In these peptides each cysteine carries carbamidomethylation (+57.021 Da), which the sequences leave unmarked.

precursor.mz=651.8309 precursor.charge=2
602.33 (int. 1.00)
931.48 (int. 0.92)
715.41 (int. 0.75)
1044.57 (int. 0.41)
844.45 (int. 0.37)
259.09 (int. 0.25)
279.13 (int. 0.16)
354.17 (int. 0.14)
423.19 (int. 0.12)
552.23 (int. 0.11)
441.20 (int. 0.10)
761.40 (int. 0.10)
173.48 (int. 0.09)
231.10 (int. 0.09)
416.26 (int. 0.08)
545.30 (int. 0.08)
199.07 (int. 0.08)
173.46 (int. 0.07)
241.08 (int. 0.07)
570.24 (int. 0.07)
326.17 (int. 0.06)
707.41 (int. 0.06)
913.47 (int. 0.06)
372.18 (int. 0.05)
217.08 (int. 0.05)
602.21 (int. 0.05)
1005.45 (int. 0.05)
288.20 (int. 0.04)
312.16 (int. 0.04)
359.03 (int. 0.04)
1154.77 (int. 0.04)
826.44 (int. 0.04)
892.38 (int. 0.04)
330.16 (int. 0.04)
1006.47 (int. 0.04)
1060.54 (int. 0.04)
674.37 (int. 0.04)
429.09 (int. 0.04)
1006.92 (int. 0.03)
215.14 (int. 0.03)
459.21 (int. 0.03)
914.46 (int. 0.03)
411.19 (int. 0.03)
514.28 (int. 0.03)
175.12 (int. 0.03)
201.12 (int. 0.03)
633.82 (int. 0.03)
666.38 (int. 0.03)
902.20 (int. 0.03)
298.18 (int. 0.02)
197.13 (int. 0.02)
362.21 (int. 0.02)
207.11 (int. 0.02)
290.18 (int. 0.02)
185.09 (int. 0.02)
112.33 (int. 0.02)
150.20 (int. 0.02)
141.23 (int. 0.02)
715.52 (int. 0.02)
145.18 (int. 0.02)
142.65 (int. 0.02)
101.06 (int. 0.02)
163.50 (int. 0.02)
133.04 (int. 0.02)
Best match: EELSELGEQIR (99%)
Mods: none; Calculated monoisotopic mass: 1301.6463 Da; Mass error: +0.7 ppm; Share of listed intensity explained: 75%; Protein match: Adenosine 5'-monophosphoramidase (hnt1, B6K043); Location: 119-129; Organism: Schizosaccharomyces japonicus; Precursor neutral mass: 1301.647 Da; Stretches of unproven order: none
Identified fragments: 602.33 y_5+ | 931.48 y_8+ | 715.41 y_6+ | 1044.57 y_9+ | 844.45 y_7+ | 259.09 b_2+ | 354.17 b_3-H2O+ | 441.20 b_4-H2O+ | 231.10 a_2+ | 416.26 y_3+ | 545.30 y_4+ | 199.07 internal SE-H2O | 241.08 b_2-H2O+ | 570.24 b_5-H2O+ | 913.47 y_8-H2O+ | 372.18 b_3+ | 217.08 internal SE | 288.20 y_2+ | 312.16 internal ELS-H2O | 826.44 y_7-H2O+ | 330.16 internal ELS | 459.21 b_4+ | 914.46 y_8-NH3+ | 175.12 y_1+ | 201.12 internal LS

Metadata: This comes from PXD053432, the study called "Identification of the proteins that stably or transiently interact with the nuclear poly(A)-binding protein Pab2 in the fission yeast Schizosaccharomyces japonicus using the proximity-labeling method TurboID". The sample was sourced from Schizosaccharomyces japonicus. Sample details: material: vegetative cells; genotype: parental strain (untagged); treatment: no bait (parental control); extract: streptavidin enrichment of biotinylated proteins. Enzymatic digestion was performed using trypsin. MS instrument: Orbitrap Fusion | fragmentation: HCD.